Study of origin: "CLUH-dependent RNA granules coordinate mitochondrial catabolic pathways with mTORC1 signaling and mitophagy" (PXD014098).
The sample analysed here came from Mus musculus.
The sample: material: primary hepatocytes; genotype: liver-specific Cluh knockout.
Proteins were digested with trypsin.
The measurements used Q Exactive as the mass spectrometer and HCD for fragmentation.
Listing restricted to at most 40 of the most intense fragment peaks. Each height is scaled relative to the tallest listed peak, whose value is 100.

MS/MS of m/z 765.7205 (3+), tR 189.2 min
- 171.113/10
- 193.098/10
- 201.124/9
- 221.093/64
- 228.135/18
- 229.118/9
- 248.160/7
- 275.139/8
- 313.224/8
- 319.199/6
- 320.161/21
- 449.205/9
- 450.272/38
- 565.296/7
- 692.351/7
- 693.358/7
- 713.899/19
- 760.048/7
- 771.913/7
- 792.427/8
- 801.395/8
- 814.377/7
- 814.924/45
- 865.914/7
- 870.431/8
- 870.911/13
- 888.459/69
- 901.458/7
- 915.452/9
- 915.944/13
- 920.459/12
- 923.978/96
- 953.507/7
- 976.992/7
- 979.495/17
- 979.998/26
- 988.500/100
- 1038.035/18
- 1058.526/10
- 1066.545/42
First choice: YGVEAFSDVLRHEVQDFGVK
Assignment confidence: 99%
Mass error: +2.8 ppm
Bonds covered: 12 of 19
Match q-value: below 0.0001
Observed mass: 2294.140 Da
Stretches of unproven order: S7-D8, V9-R11, H12-E13, F17-K20
Peak annotations: a2 = 193.098, int VE-CO = 201.124, b2 = 221.093, int VQ = 228.135, int VE = 229.118, b3 = 320.161, b4 = 449.205, y4 = 450.272, y5 = 565.296, y6 = 693.358, y12++ = 713.899, parent-NH3+++ = 760.048, y7 = 792.427, y14++ = 814.924, y15++ = 888.459, y16++ = 923.978, y17-H2O++ = 979.495, y17-H2O++ isotope = 979.998, y17++ = 988.500, y18++ = 1038.035, y9 = 1058.526, y19++ = 1066.545